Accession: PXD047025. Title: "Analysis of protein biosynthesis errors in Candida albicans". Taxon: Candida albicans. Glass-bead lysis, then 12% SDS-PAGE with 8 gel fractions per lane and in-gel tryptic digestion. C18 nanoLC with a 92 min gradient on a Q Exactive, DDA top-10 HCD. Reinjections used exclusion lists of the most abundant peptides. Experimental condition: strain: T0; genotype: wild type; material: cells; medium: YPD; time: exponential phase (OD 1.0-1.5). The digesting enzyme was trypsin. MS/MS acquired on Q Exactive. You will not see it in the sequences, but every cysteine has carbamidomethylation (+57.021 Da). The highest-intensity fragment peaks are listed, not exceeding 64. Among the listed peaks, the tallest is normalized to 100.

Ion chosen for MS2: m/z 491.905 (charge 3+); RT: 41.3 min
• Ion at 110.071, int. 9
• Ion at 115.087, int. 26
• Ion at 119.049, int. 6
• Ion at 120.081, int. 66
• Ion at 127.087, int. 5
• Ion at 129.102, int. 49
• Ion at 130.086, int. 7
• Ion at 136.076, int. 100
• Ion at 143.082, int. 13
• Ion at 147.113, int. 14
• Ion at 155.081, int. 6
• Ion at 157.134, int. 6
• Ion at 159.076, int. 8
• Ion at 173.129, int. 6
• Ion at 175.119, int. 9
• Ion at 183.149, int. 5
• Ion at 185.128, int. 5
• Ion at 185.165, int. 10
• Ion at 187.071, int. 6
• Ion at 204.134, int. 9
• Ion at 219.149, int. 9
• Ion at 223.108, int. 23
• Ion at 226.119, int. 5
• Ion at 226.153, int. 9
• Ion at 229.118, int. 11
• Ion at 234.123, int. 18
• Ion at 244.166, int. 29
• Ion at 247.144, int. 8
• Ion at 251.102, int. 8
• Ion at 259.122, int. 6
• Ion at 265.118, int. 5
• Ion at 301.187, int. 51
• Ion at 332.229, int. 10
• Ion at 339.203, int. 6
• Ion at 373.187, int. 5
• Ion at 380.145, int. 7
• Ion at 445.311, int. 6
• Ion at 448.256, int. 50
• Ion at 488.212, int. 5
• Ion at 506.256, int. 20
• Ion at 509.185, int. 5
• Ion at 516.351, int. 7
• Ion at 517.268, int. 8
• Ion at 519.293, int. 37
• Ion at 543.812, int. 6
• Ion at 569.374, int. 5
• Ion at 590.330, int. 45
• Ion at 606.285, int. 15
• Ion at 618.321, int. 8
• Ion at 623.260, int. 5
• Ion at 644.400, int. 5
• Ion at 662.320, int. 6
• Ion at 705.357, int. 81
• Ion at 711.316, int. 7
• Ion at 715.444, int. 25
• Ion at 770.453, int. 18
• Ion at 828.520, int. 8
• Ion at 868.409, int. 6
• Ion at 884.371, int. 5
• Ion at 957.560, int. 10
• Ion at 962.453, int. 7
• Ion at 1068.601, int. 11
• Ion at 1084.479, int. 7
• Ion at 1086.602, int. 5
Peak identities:
- 147.113: y1
- 244.166: y2
- 301.187: y3
- 448.256: y4
- 519.293: y5
- 590.330: y6
- 705.357: y7
- 868.409: y8
- 606.285: b5
- 884.371: b7
- 129.102: y1-H2O
- 130.086: y1-NH3
- 226.153: y2-H2O
- 373.187: b3-NH3
- 488.212: b4-NH3
- 234.123: a2
- 115.087: internal AA-CO
- 127.087: internal GP-CO
- 143.082: internal AA
- 155.081: internal GP
- 159.076: internal DA-CO
- 187.071: internal DA
- 265.118: internal TY
- 380.145: internal DTY
- 120.081: imm F
- 136.076: imm Y
Best candidate: NFKDTYDAAFGPK
Match probability: 0.99
Formula: C68H96N16O21; Calculated monoisotopic mass: 1472.6936 Da; Backbone bonds with an ion: 8 of 12; Precursor neutral mass: 1472.693 Da